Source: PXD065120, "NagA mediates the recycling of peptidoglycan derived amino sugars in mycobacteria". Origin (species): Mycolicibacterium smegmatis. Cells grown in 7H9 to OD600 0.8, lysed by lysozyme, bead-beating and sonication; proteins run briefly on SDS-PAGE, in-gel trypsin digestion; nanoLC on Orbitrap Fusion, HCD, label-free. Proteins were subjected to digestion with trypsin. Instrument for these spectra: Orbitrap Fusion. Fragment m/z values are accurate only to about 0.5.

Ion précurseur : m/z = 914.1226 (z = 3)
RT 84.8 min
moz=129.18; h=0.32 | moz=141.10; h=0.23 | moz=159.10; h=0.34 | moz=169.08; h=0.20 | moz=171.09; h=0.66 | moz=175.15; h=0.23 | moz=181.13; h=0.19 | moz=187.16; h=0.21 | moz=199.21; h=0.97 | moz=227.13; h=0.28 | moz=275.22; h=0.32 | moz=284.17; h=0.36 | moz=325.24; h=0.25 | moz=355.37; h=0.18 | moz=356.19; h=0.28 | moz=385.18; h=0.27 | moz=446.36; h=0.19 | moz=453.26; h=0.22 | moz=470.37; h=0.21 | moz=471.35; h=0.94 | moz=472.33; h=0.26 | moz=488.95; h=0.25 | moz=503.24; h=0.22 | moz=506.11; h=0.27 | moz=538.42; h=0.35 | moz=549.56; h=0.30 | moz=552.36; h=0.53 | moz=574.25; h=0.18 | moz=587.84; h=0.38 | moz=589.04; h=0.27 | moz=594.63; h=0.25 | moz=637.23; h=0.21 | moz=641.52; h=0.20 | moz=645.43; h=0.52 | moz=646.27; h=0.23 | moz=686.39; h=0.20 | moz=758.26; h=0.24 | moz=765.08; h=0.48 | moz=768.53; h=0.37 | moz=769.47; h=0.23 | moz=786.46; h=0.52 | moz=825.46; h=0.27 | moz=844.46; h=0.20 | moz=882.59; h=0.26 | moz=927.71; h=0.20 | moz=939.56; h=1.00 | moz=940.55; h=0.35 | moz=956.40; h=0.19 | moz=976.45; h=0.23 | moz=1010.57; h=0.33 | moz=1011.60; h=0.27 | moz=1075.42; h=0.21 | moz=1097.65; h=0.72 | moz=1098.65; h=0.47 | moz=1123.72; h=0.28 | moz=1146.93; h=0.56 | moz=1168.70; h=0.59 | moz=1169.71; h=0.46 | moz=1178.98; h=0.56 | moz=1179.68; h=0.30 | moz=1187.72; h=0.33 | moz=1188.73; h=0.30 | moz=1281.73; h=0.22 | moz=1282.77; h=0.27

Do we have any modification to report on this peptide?
Yes - oxidation on M8 and oxidation on M12.

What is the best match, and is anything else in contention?
GEPTPEEM[Oxidation]AALM[Oxidation]AVLASAGGGPAEPVKK - confident

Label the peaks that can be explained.
129.18 y1-H2O
159.10 a2
169.08 b2-H2O
187.16 b2
275.22 y2
284.17 b3
385.18 b4
453.26 y4-H2O
470.37 y10(2+)
471.35 y4
472.33 y4 M+1
549.56 y12(2+)
641.52 y14(2+)
768.53 y7
769.47 y7 M+1
825.46 y8
882.59 y9
927.71 y20(2+)
939.56 y10
940.55 y10 M+1
1010.57 y11
1011.60 y11 M+1
1097.65 y12
1098.65 y12 M+1
1168.70 y13
1169.71 y13 M+1
1178.98 y24(2+)
1281.73 y14

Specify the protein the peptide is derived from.
Acetyl-/propionyl-coenzyme A carboxylase AccE5 (MSMEI_1768, I7F9I8), residues 35 to 62.

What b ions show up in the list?
b2, b3 and b4.